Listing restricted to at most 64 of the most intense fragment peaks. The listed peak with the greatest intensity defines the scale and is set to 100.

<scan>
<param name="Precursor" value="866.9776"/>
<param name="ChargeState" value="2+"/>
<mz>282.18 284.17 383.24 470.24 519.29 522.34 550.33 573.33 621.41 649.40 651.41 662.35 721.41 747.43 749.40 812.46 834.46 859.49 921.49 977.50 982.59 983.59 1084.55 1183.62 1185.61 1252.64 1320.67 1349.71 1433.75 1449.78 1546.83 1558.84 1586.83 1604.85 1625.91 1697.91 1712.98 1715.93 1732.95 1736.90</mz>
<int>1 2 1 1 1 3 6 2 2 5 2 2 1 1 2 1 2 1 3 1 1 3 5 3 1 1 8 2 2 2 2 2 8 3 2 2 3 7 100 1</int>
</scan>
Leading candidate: VSILHVYSSLNHVHK
Conf.: 99%
Modified residues: none | Calculated monoisotopic mass: 1731.9420 Da | Precursor error: -0.8 ppm | Share of listed intensity explained: 80% | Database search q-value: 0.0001 | Observed mass: 1731.941 Da | Cleavage: one end was not made by the enzyme | Residues whose order the peaks leave open: V1-S2, L10-H12
Matched peaks: 284.17 -> y2 +HK, 383.24 -> y3 +V, 747.43 -> y6 +LNH, 834.46 -> y7 +S, 921.49 -> y8 +S, 1084.55 -> y9 +Y, 1183.62 -> y10 +V, 1320.67 -> y11 +H, 1433.75 -> y12 +L, 1546.83 -> y13 +I, 550.33 -> b5, 649.40 -> b6 +V, 812.46 -> b7 +Y, 1449.78 -> b13, 1586.83 -> b14 +H, 282.18 -> b3-H2O, 522.34 -> a5, 621.41 -> a6, 1558.84 -> a14, 1732.95 -> prec

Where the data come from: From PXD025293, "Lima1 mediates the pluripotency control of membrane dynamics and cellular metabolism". The analysed material came from Mus musculus. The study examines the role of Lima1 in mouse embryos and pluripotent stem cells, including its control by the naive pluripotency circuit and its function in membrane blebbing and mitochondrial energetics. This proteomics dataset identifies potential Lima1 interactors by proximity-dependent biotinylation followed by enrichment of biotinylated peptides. Sample details: treatment: proximity-dependent biotinylation of Lima1 interactors; extract: anti-biotin antibody enrichment of biotinylated peptides. Proteins were cut into peptides with trypsin. The measurements were made on timsTOF Pro. The peak lists were processed by MaxQuant, which moves fragments of known charge to their 1+ m/z.